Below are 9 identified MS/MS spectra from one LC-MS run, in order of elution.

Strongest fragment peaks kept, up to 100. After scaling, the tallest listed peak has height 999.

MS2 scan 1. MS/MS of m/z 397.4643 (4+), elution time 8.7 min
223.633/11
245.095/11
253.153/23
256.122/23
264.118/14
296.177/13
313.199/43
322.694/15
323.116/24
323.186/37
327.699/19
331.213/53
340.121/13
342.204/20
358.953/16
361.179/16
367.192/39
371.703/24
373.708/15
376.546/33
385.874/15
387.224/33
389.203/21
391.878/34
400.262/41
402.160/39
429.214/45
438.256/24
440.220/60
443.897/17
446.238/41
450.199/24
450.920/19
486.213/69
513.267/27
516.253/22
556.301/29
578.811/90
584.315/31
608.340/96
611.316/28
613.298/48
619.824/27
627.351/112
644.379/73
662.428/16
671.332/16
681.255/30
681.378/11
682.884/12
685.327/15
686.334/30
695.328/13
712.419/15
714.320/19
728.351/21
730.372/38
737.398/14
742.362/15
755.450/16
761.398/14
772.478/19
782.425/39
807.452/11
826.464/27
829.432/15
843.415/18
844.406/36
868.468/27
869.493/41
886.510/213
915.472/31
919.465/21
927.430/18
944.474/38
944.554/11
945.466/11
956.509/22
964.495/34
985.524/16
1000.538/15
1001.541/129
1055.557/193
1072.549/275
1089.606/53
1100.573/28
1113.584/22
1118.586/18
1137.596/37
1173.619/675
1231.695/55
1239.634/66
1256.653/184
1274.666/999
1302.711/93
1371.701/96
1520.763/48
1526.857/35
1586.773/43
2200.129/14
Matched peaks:
331.213 y2
446.238 y3
223.633 y3²⁺
644.379 y5
322.694 y5²⁺
772.478 y6
886.510 y7
296.177 y7³⁺
1001.541 y8
1072.549 y9
1173.619 y10
391.878 y10³⁺
1274.666 y11
1371.701 y12
1256.653 b12
429.214 y3-NH3
627.351 y5-NH3
755.450 y6-NH3
868.468 y7-H2O
869.493 y7-NH3
1055.557 y9-NH3
578.811 y10-NH3²⁺
513.267 b10-NH3²⁺
1239.634 b12-NH3
619.824 b12-H2O²⁺
402.160 internal TADN
486.213 internal PTTAD
Best hit: SKPTTADNKVVDRR (prob. 0.99)
Intensity explained: 65%
Cleavages seen: 10 of 13
Species: Rattus norvegicus

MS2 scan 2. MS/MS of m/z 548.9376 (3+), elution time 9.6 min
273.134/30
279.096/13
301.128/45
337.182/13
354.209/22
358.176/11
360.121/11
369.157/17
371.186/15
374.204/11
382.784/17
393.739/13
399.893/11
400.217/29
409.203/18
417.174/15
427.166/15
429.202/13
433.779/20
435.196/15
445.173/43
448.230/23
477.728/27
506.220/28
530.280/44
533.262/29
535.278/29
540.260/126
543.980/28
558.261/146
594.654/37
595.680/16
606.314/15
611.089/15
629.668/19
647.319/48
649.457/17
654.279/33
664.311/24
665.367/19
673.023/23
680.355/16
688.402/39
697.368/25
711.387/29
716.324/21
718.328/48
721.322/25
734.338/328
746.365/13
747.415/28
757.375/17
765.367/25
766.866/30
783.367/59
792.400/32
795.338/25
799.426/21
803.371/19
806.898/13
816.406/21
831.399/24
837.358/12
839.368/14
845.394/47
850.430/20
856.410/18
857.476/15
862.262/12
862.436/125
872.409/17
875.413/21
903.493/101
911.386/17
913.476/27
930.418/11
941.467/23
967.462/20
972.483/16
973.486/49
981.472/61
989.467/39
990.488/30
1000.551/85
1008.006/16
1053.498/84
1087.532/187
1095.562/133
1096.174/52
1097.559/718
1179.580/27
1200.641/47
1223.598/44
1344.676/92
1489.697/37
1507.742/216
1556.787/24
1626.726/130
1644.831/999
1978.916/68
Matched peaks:
647.319 y5
734.338 y6
862.436 y7
990.488 y8
1087.532 y9
1200.641 y10
1344.676 y12
1507.742 y13
301.128 b2
445.173 b4
558.261 b5
783.367 b7
716.324 y6-H2O
845.394 y7-NH3
972.483 y8-H2O
973.486 y8-NH3
535.278 y9-H2O²⁺
664.311 y12-NH3²⁺
1489.697 y13-H2O
427.166 b4-H2O
540.260 b5-H2O
765.367 b7-H2O
981.472 b9-NH3
273.134 a2
354.209 internal PQK
Best hit: HYGSLPQKSQRTQD (prob. 0.99)
Intensity explained: 33%
Cleavages seen: 8 of 13
Species: Rattus norvegicus

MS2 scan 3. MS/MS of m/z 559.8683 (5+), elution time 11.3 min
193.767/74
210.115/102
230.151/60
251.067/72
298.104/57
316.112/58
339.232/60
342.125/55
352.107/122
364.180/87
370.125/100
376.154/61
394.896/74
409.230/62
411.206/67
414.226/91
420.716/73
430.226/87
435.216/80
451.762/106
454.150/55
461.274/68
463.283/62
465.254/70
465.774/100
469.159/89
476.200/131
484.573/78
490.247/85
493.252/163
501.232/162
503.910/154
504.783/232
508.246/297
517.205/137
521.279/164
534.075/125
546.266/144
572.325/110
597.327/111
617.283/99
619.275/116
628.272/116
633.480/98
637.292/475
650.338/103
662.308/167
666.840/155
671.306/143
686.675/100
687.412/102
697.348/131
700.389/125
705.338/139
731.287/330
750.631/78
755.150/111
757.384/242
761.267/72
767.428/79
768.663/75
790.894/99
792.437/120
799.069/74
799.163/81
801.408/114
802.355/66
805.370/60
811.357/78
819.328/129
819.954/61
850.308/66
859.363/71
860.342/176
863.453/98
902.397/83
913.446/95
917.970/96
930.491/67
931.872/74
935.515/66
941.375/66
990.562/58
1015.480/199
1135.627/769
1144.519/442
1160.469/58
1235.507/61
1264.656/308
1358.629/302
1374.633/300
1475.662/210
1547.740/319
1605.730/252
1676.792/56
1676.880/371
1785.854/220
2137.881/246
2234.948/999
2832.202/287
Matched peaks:
463.283 y4
792.437 y7
1135.627 y11
1264.656 y12
697.348 y13²⁺
757.384 b6
1015.480 b8
508.246 b8²⁺
1144.519 b9
637.292 b10²⁺
859.363 b14²⁺
451.762 y8-H2O²⁺
990.562 y9-NH3
435.216 b7-NH3²⁺
628.272 b10-H2O²⁺
298.104 internal EEG-H2O
316.112 internal EEG
Best hit: LKKEEEEEEEEEEGASKEVTKKTS (prob. 0.90)
Intensity explained: 25%
Cleavages seen: 10 of 23
Species: Rattus norvegicus

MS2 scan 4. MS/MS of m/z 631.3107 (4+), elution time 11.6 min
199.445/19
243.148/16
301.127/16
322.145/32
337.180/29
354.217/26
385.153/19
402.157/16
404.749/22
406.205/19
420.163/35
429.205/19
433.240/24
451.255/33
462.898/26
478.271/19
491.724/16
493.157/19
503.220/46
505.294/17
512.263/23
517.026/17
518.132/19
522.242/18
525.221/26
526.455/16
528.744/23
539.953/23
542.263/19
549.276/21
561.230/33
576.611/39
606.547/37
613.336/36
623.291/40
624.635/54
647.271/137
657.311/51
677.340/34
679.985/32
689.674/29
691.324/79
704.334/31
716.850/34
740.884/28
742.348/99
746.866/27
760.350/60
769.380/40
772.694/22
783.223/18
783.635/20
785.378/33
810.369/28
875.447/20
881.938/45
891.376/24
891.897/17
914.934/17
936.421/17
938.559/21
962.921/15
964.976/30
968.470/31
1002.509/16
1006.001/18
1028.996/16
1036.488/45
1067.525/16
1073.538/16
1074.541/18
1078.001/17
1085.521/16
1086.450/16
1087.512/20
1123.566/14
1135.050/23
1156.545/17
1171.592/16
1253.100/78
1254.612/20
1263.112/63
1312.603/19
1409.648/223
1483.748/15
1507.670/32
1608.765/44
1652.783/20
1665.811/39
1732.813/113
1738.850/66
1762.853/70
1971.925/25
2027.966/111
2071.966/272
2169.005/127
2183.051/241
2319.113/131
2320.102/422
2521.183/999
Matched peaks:
354.217 y3
451.255 y4
1409.648 y12
769.380 y13²⁺
1665.811 y14
1762.853 y15
881.938 y15²⁺
2183.051 y19
2320.102 y20
503.220 b4
647.271 b6
760.350 b7
429.205 b8²⁺
914.934 b16²⁺
2071.966 b18
1036.488 b18²⁺
691.324 b18³⁺
2169.005 b19
322.145 b3-H2O
742.348 b7-H2O
Best hit: TTHYGSLPQKSQRTQDENPVVH (prob. 0.99)
Intensity explained: 39%
Cleavages seen: 11 of 21
Species: Rattus norvegicus

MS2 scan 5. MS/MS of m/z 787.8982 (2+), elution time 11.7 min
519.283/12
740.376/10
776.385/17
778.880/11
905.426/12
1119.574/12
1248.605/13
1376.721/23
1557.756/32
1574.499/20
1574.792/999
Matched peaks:
519.283 y4
776.385 y6
905.426 y7
1119.574 y9
1248.605 y10
1376.721 y11
778.880 precursor-H2O²⁺
1574.792 precursor
Best hit: PTKETIEQEKRSE (prob. 0.90)
Intensity explained: 95%
Cleavages seen: 6 of 12
Species: Rattus norvegicus

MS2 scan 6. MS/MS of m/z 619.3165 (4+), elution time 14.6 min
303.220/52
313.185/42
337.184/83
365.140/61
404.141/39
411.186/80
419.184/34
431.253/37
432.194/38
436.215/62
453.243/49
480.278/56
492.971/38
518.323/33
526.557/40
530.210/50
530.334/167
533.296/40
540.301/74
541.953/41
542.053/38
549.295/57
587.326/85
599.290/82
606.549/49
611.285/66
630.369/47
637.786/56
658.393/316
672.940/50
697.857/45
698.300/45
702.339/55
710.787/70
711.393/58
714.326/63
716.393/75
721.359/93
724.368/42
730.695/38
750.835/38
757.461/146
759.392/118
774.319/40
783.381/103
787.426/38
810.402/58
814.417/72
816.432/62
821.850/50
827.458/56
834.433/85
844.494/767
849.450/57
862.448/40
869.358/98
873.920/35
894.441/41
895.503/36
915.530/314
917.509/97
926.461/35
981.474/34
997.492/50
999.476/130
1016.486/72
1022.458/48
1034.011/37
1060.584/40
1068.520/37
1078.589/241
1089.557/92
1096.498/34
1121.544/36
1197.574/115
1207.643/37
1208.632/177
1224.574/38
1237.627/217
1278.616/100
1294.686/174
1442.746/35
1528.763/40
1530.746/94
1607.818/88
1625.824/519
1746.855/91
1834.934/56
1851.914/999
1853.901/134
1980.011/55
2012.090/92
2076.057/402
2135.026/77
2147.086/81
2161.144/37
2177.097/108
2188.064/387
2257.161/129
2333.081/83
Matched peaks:
303.220 y2
530.334 y4
658.393 y5
757.461 y6
844.494 y7
915.530 y8
1078.589 y9
1207.643 y10
1294.686 y11
721.359 y12²⁺
1528.763 y13
1625.824 y14
1851.914 y16
926.461 y16²⁺
1980.011 y17
1089.557 y19²⁺
849.450 b8
827.458 y7-NH3
1060.584 y9-H2O
1607.818 y14-H2O
2257.161 y20-H2O
1016.486 b10-NH3
1237.627 precursor²⁺
411.186 internal PEPS
419.184 internal PSFS
549.295 internal PKPEP
Best hit: AQPTPKPEPSFSEYASVQVQRK (prob. 0.99)
Intensity explained: 48%
Cleavages seen: 15 of 21

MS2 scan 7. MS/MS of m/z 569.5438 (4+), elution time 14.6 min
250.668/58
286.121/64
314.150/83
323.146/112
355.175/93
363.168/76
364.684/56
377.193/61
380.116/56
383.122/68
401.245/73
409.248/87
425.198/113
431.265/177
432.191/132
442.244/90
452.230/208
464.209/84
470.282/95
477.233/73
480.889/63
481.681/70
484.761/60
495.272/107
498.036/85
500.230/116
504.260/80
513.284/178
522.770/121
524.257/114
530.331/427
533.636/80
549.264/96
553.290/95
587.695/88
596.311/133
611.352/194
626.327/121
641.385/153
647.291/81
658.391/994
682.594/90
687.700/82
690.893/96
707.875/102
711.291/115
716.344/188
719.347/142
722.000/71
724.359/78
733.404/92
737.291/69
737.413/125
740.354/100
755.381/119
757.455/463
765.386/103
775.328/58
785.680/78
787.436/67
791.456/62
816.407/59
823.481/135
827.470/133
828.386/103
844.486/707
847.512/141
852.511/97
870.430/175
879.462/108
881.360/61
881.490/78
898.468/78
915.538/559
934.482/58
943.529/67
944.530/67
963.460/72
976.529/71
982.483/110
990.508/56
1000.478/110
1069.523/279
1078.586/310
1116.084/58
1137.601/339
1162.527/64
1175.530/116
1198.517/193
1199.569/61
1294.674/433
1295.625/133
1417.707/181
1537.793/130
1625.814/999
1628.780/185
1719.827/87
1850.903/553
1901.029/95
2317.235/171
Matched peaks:
431.265 y3
530.331 y4
658.391 y5
757.455 y6
844.486 y7
915.538 y8
1078.586 y9
1294.674 y11
1625.814 y14
990.508 y17²⁺
716.344 b13²⁺
827.470 y7-NH3
816.407 b8-H2O
963.460 b9-H2O
711.291 internal PSFSEY
Best hit: PTPKPEPSFSEYASVQVQRK (prob. 0.99)
Intensity explained: 38%
Cleavages seen: 10 of 19

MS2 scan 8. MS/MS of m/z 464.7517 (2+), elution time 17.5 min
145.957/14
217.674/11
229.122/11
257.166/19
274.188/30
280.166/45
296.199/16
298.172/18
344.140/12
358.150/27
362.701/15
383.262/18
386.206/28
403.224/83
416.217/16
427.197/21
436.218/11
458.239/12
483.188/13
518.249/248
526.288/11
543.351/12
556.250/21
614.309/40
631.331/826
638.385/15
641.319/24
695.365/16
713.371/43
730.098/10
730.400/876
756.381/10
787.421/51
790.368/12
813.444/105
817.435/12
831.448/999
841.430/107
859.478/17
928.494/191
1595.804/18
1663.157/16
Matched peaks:
274.188 y2
403.224 y3
518.249 y4
631.331 y5
730.400 y6
831.448 y7
298.172 b3
614.309 y5-NH3
713.371 y6-NH3
813.444 y7-H2O
280.166 b3-H2O
928.494 precursor
344.140 internal DEV
358.150 internal IDE
Best hit: PTVIDEVR (prob. 0.99)
Intensity explained: 86%
Cleavages seen: 6 of 7

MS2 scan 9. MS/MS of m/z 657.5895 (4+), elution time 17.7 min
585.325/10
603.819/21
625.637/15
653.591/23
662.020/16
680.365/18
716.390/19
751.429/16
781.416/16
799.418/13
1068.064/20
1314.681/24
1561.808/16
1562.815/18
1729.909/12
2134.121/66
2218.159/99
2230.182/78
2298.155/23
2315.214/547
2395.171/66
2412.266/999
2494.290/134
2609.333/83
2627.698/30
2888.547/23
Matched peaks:
1561.808 y13
781.416 y13²⁺
1729.909 y15
2218.159 y19
2315.214 y20
2412.266 y21
603.819 y21⁴⁺
1562.815 y13 13C
Best hit: GGTPPAFNRPAPGAEFAPNKRRRY (prob. 0.90)
Intensity explained: 72%
Cleavages seen: 5 of 23

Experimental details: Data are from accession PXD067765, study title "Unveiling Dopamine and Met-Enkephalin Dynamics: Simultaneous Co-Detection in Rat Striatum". Biological source: Rattus norvegicus. Fast-scan cyclic voltammetry at carbon microelectrodes was used to co-detect dopamine and met-enkephalin release in rat striatal slices under electrical stimulation of varying parameters. Peptides released from slices were captured on C18 microbeads and analysed by mass spectrometry to validate the enkephalin signals. There was no protease digestion in this experiment. The spectra were recorded on timsTOF Pro 2.